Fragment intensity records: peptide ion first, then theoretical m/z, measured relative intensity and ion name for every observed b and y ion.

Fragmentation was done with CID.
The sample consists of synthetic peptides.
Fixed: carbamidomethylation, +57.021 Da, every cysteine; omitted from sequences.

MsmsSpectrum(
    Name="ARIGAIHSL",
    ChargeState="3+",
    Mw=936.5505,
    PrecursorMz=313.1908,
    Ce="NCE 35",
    peaks=[
    (132.102,0.022,"y1"),
    (171.118,0.034,"b3^2"),
    (178.600,0.034,"y3^2"),
    (199.629,0.101,"b4^2"),
    (219.134,0.045,"y2"),
    (228.146,0.259,"b2"),
    (235.148,0.910,"b5^2"),
    (270.661,0.371,"y5^2"),
    (291.690,0.101,"b6^2"),
    (299.171,0.247,"y6^2"),
    (341.230,0.146,"b3"),
    (355.713,0.292,"y7^2"),
    (356.193,0.416,"y3"),
    (360.219,0.101,"b7^2"),
    (398.251,0.270,"b4"),
    (403.735,0.202,"b8^2"),
    (433.764,0.079,"y8^2"),
    (469.288,1.000,"b5"),
    (540.314,0.236,"y5"),
    (597.336,0.045,"y6")
]
)

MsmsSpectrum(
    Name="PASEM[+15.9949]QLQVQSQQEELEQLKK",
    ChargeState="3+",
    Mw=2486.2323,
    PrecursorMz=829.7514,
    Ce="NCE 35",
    peaks=[
    (256.129,0.028,"b3"),
    (275.208,0.014,"y2"),
    (323.200,0.028,"y5^2"),
    (385.172,0.099,"b4"),
    (388.292,0.056,"y3"),
    (444.263,0.056,"y7^2"),
    (508.785,0.028,"y8^2"),
    (516.350,0.141,"y4"),
    (532.207,0.085,"b5"),
    (572.814,0.056,"y9^2"),
    (636.843,0.028,"y10^2"),
    (645.393,0.253,"y5"),
    (660.266,0.197,"b6"),
    (680.359,0.296,"y11^2"),
    (744.389,0.296,"y12^2"),
    (758.477,0.282,"y6"),
    (773.350,0.380,"b7"),
    (793.923,0.465,"y13^2"),
    (857.952,0.239,"y14^2"),
    (887.520,0.155,"y7"),
    (901.408,0.380,"b8"),
    (914.494,0.253,"y15^2"),
    (978.523,0.239,"y16^2"),
    (1000.477,0.324,"b9"),
    (1016.562,0.310,"y8"),
    (1052.041,0.535,"y17^2"),
    (1116.562,0.197,"y18^2"),
    (1128.535,0.394,"b10"),
    (1144.621,0.239,"y9"),
    (1160.078,1.000,"y19^2"),
    (1171.071,0.042,"b20^2"),
    (1195.597,0.169,"y20^2"),
    (1215.567,0.085,"b11"),
    (1272.679,0.070,"y10"),
    (1343.626,0.113,"b12"),
    (1359.711,0.211,"y11"),
    (1471.685,0.056,"b13"),
    (1487.770,0.085,"y12"),
    (1586.838,0.028,"y13")
]
)

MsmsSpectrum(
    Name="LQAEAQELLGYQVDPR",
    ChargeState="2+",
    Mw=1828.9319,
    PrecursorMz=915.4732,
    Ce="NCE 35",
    peaks=[
    (272.172,0.260,"y2"),
    (313.187,0.010,"b3"),
    (387.199,0.070,"y3"),
    (442.230,0.030,"b4"),
    (486.267,0.060,"y4"),
    (513.267,0.030,"b5"),
    (614.326,0.390,"y5"),
    (641.325,0.040,"b6"),
    (694.862,0.020,"y12^2"),
    (770.368,0.070,"b7"),
    (777.389,0.250,"y6"),
    (794.902,0.040,"y14^2"),
    (834.410,1.000,"y7"),
    (858.931,0.020,"y15^2"),
    (883.452,0.190,"b8"),
    (947.495,0.330,"y8"),
    (996.536,0.410,"b9"),
    (1053.557,0.140,"b10"),
    (1060.579,0.180,"y9"),
    (1189.621,0.150,"y10"),
    (1216.621,0.320,"b11"),
    (1317.680,0.120,"y11"),
    (1344.679,0.110,"b12"),
    (1388.717,0.080,"y12"),
    (1443.748,0.260,"b13"),
    (1517.759,0.030,"y13"),
    (1558.775,0.380,"b14"),
    (1588.797,0.050,"y14")
]
)

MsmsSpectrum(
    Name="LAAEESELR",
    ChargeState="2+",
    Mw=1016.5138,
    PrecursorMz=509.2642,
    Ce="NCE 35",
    peaks=[
    (175.119,0.060,"y1"),
    (185.128,0.320,"b2"),
    (256.166,0.120,"b3"),
    (288.203,0.250,"y2"),
    (385.208,0.140,"b4"),
    (417.246,0.360,"y3"),
    (452.722,0.050,"y8^2"),
    (504.278,0.170,"y4"),
    (601.283,0.030,"b6"),
    (633.320,0.460,"y5"),
    (730.325,0.060,"b7"),
    (762.363,0.320,"y6"),
    (833.400,1.000,"y7"),
    (843.409,0.040,"b8"),
    (904.437,0.100,"y8")
]
)

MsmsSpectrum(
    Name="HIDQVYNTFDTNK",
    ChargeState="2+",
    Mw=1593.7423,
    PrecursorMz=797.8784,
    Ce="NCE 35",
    peaks=[
    (251.150,0.130,"b2"),
    (261.156,0.020,"y2"),
    (362.203,0.120,"y3"),
    (363.177,0.010,"y6^2"),
    (366.177,0.080,"b3"),
    (477.230,0.100,"y4"),
    (494.236,0.070,"b4"),
    (593.304,0.240,"b5"),
    (624.299,0.080,"y5"),
    (725.346,0.130,"y6"),
    (729.349,0.020,"y12^2"),
    (756.367,0.160,"b6"),
    (839.389,0.170,"y7"),
    (870.410,0.110,"b7"),
    (971.458,0.070,"b8"),
    (1002.453,0.500,"y8"),
    (1101.521,0.190,"y9"),
    (1118.526,0.110,"b9"),
    (1229.580,0.170,"y10"),
    (1233.553,0.260,"b10"),
    (1334.601,0.050,"b11"),
    (1344.607,1.000,"y11"),
    (1448.644,0.050,"b12"),
    (1457.691,0.120,"y12")
]
)

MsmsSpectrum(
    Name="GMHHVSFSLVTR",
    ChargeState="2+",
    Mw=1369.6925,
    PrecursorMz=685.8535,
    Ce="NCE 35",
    peaks=[
    (276.167,0.020,"y2"),
    (326.128,0.140,"b3"),
    (375.235,0.030,"y3"),
    (463.187,0.160,"b4"),
    (488.319,0.030,"y4"),
    (498.740,0.010,"b9^2"),
    (523.293,0.230,"y9^2"),
    (562.255,0.460,"b5"),
    (575.351,0.080,"y5"),
    (591.823,0.670,"y10^2"),
    (649.287,0.070,"b6"),
    (657.343,0.020,"y11^2"),
    (722.420,0.130,"y6"),
    (796.356,0.030,"b7"),
    (809.452,1.000,"y7"),
    (883.388,0.020,"b8"),
    (908.520,0.710,"y8"),
    (996.472,0.020,"b9"),
    (1045.579,0.610,"y9"),
    (1095.540,0.050,"b10"),
    (1196.588,0.010,"b11")
]
)

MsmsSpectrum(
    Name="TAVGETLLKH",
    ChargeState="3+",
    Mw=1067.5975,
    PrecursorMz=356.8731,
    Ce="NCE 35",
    peaks=[
    (156.077,0.010,"y1"),
    (173.092,0.100,"b2"),
    (272.160,0.020,"b3"),
    (306.197,0.030,"y5^2"),
    (399.229,0.130,"y7^2"),
    (448.764,1.000,"y8^2"),
    (484.282,0.100,"y9^2")
]
)

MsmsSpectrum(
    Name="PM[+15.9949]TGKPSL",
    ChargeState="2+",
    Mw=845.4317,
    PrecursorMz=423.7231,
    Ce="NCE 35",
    peaks=[
    (132.102,0.030,"y1"),
    (219.134,0.040,"y2"),
    (245.095,0.530,"b2"),
    (301.679,0.120,"y6^2"),
    (314.660,0.110,"b6^2"),
    (316.187,0.400,"y3"),
    (346.143,0.400,"b3"),
    (358.176,0.230,"b7^2"),
    (375.197,0.070,"y7^2"),
    (403.165,0.070,"b4"),
    (444.282,0.030,"y4"),
    (501.303,0.180,"y5"),
    (531.260,0.190,"b5"),
    (602.351,1.000,"y6"),
    (628.312,0.040,"b6"),
    (715.344,0.050,"b7"),
    (749.386,0.190,"y7")
]
)

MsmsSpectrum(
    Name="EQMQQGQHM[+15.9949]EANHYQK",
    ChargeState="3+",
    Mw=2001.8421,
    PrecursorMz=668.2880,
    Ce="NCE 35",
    peaks=[
    (258.108,0.083,"b2"),
    (380.690,0.042,"y6^2"),
    (389.149,0.042,"b3"),
    (438.235,0.083,"y3"),
    (518.729,0.125,"y8^2"),
    (575.294,0.083,"y4"),
    (587.259,0.208,"y9^2"),
    (645.266,0.083,"b5"),
    (651.288,0.542,"y10^2"),
    (657.764,0.667,"b11^2"),
    (679.799,1.000,"y11^2"),
    (689.337,0.042,"y5"),
    (743.828,0.542,"y12^2"),
    (760.374,0.083,"y6"),
    (807.858,0.375,"y13^2"),
    (864.846,0.125,"b14^2"),
    (873.378,0.917,"y14^2"),
    (889.416,0.042,"y7"),
    (928.876,0.083,"b15^2")
]
)

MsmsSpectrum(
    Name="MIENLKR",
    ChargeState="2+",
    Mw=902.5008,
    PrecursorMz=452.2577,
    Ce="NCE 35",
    peaks=[
    (175.119,0.090,"y1"),
    (245.132,0.160,"b2"),
    (303.214,0.070,"y2"),
    (330.195,0.120,"y5^2"),
    (374.174,0.050,"b3"),
    (386.737,0.240,"y6^2"),
    (416.298,0.060,"y3"),
    (488.217,0.020,"b4"),
    (530.341,0.250,"y4"),
    (601.301,0.050,"b5"),
    (659.383,1.000,"y5"),
    (729.396,0.010,"b6"),
    (772.468,0.140,"y6")
]
)

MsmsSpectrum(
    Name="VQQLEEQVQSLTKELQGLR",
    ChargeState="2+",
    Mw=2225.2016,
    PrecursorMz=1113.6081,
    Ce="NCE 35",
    peaks=[
    (345.224,0.050,"y3"),
    (356.193,0.080,"b3"),
    (469.277,0.050,"b4"),
    (473.283,0.150,"y4"),
    (529.322,0.010,"y9^2"),
    (586.367,0.310,"y5"),
    (598.320,0.060,"b5"),
    (636.867,0.010,"y11^2"),
    (686.401,0.020,"y12^2"),
    (715.410,0.450,"y6"),
    (727.362,0.110,"b6"),
    (750.431,0.090,"y13^2"),
    (756.407,0.030,"b13^2"),
    (814.952,0.120,"y14^2"),
    (820.928,0.050,"b14^2"),
    (843.505,0.380,"y7"),
    (855.421,0.170,"b7"),
    (877.470,0.040,"b15^2"),
    (879.473,0.120,"y15^2"),
    (936.015,0.310,"y16^2"),
    (941.499,0.130,"b16^2"),
    (944.552,0.760,"y8"),
    (954.489,0.260,"b8"),
    (970.010,0.060,"b17^2"),
    (1000.045,0.320,"y17^2"),
    (1026.552,0.030,"b18^2"),
    (1057.636,0.300,"y9"),
    (1064.074,0.070,"y18^2"),
    (1082.548,0.220,"b9"),
    (1144.668,0.850,"y10"),
    (1169.580,0.050,"b10"),
    (1272.727,1.000,"y11"),
    (1282.664,0.060,"b11"),
    (1371.795,0.630,"y12"),
    (1383.711,0.060,"b12"),
    (1499.854,0.420,"y13"),
    (1511.806,0.010,"b13"),
    (1628.897,0.300,"y14"),
    (1640.849,0.110,"b14"),
    (1753.933,0.090,"b15"),
    (1757.939,0.170,"y15"),
    (1871.023,0.090,"y16"),
    (1881.992,0.070,"b16"),
    (1939.013,0.010,"b17"),
    (1999.082,0.030,"y17")
]
)

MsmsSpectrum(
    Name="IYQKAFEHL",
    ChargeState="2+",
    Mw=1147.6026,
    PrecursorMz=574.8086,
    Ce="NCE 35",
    peaks=[
    (267.158,0.020,"b4^2"),
    (269.161,0.120,"y2"),
    (277.155,0.160,"b2"),
    (372.706,0.020,"y6^2"),
    (398.203,0.060,"y3"),
    (405.213,0.120,"b3"),
    (436.735,0.100,"y7^2"),
    (509.261,0.630,"b8^2"),
    (518.267,1.000,"y8^2"),
    (533.308,0.050,"b4"),
    (545.272,0.160,"y4"),
    (604.345,0.070,"b5"),
    (616.309,0.310,"y5"),
    (744.404,0.330,"y6"),
    (751.414,0.070,"b6"),
    (872.462,0.270,"y7"),
    (880.456,0.160,"b7"),
    (1017.515,0.030,"b8"),
    (1035.526,0.050,"y8")
]
)

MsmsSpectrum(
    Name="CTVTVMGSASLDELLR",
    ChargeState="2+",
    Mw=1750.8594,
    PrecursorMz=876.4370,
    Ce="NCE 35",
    peaks=[
    (262.086,0.028,"b2"),
    (288.203,0.042,"y2"),
    (361.154,0.083,"b3"),
    (401.287,0.083,"y3"),
    (458.759,0.028,"y8^2"),
    (462.202,0.056,"b4"),
    (502.275,0.042,"y9^2"),
    (530.330,0.111,"y4"),
    (530.785,0.056,"y10^2"),
    (561.270,0.125,"b5"),
    (596.306,0.042,"y11^2"),
    (645.357,0.292,"y5"),
    (645.840,0.167,"y12^2"),
    (692.311,0.097,"b6"),
    (696.364,0.083,"y13^2"),
    (745.898,0.292,"y14^2"),
    (749.332,0.083,"b7"),
    (758.441,0.208,"y6"),
    (796.422,0.083,"y15^2"),
    (836.364,0.194,"b8"),
    (845.473,0.806,"y7"),
    (907.401,0.153,"b9"),
    (916.510,0.278,"y8"),
    (994.433,0.125,"b10"),
    (1003.542,0.278,"y9"),
    (1060.563,0.889,"y10"),
    (1107.517,0.097,"b11"),
    (1191.604,1.000,"y11"),
    (1222.544,0.083,"b12"),
    (1290.672,0.194,"y12"),
    (1351.587,0.056,"b13"),
    (1391.720,0.208,"y13"),
    (1464.671,0.056,"b14"),
    (1490.788,0.069,"y14"),
    (1577.755,0.083,"b15")
]
)

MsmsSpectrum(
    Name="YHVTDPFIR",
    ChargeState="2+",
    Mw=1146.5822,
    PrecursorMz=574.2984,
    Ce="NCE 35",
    peaks=[
    (301.130,0.670,"b2"),
    (400.198,0.430,"b3"),
    (492.767,0.210,"y8^2"),
    (501.246,0.050,"b4"),
    (532.324,0.990,"y4"),
    (616.273,0.600,"b5"),
    (647.351,0.070,"y5"),
    (748.399,0.550,"y6"),
    (847.467,1.000,"y7"),
    (973.478,0.030,"b8")
]
)